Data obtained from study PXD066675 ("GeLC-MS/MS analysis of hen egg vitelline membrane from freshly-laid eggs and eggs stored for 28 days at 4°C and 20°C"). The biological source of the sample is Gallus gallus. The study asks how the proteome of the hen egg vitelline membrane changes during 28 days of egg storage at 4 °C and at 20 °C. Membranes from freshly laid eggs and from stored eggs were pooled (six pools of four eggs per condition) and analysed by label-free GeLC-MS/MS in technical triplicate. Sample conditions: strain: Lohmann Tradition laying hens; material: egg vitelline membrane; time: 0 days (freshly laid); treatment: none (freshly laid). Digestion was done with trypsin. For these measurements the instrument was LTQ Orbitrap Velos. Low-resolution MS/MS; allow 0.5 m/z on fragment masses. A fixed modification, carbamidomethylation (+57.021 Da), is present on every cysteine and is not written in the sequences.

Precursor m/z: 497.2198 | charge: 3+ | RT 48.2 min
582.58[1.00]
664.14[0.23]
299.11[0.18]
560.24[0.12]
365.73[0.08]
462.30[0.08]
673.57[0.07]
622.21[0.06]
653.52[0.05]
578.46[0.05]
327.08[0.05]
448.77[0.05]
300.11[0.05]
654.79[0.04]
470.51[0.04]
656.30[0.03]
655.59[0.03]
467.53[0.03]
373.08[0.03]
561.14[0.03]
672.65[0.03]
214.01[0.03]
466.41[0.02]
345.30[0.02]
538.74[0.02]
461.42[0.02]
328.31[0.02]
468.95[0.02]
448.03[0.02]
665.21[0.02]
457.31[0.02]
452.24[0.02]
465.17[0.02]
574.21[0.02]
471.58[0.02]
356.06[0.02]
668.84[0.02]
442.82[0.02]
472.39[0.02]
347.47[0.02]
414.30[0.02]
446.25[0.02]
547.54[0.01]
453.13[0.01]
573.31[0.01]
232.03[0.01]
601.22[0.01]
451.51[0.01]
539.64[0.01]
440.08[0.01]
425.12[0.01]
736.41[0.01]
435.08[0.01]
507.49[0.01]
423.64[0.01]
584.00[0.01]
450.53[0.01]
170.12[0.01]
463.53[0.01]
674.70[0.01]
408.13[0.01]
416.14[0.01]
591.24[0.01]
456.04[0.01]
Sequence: YYSYEKYWCK [90%]
Elemental formula: C72H92N14O19S
Theoretical neutral mass: 1488.6384 Da
Precursor mass error: -0.5 ppm
Matched intensity: 56%
Bond coverage: 5 of 9
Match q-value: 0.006
Order not shown by the fragments: E5-K6, Y7-K10
Peak assignments:
582.58[1.00] y8++
664.14[0.23] y9++
299.11[0.18] a2
560.24[0.12] b4-NH3
365.73[0.08] ?
462.30[0.08] ?
673.57[0.07] ?
622.21[0.06] ?
653.52[0.05] ?
578.46[0.05] ?
327.08[0.05] b2
448.77[0.05] ?
300.11[0.05] ?
654.79[0.04] ?
470.51[0.04] ?
656.30[0.03] y4
655.59[0.03] ?
467.53[0.03] ?
373.08[0.03] ?
561.14[0.03] b4-NH3 iso1
672.65[0.03] ?
214.01[0.03] ?
466.41[0.02] ?
345.30[0.02] ?
538.74[0.02] y7++
461.42[0.02] ?
328.31[0.02] ?
468.95[0.02] ?
448.03[0.02] ?
665.21[0.02] ?
457.31[0.02] y6++
452.24[0.02] ?
465.17[0.02] ?
574.21[0.02] ?
471.58[0.02] ?
356.06[0.02] ?
668.84[0.02] ?
442.82[0.02] ?
472.39[0.02] ?
347.47[0.02] ?
414.30[0.02] ?
446.25[0.02] ?
547.54[0.01] ?
453.13[0.01] ?
573.31[0.01] ?
232.03[0.01] ?
601.22[0.01] ?
451.51[0.01] ?
539.64[0.01] ?
440.08[0.01] ?
425.12[0.01] ?
736.41[0.01] ?
435.08[0.01] ?
507.49[0.01] ?
423.64[0.01] ?
584.00[0.01] ?
450.53[0.01] ?
170.12[0.01] ?
463.53[0.01] ?
674.70[0.01] ?
408.13[0.01] ?
416.14[0.01] ?
591.24[0.01] ?
456.04[0.01] ?